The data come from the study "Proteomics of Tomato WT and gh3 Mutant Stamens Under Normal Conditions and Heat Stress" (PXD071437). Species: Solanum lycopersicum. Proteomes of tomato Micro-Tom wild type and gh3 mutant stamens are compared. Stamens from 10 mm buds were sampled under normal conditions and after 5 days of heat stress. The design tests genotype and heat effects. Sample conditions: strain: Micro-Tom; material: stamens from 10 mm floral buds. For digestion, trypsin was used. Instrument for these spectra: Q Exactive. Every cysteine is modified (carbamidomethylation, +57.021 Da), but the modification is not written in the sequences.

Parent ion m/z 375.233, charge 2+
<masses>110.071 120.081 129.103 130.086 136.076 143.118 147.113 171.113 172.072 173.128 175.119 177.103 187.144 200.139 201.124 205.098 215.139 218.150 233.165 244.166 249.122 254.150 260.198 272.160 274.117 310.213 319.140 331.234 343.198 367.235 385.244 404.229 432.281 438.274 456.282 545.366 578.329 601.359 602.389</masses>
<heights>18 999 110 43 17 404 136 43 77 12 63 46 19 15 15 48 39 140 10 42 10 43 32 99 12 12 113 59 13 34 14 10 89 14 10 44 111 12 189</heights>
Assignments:
147.113 → y1
218.150 → y2
331.234 → y3
432.281 → y4
545.366 → y5
602.389 → y6
205.098 → b2
129.103 → y1-H2O
130.086 → y1-NH3
200.139 → y2-H2O
201.124 → y2-NH3
177.103 → a2
143.118 → internal GL-CO
171.113 → internal GL
187.144 → internal LT-CO
215.139 → internal LT
254.150 → internal GLT-H2O
272.160 → internal GLT
385.244 → internal GLTL
120.081 → Imm-F
Leading candidate: FGLTLAK
Assignment confidence: fair, 65%
Other contenders: FGITLAK (speculative, 30%)
Neutral mass: 748.451 Da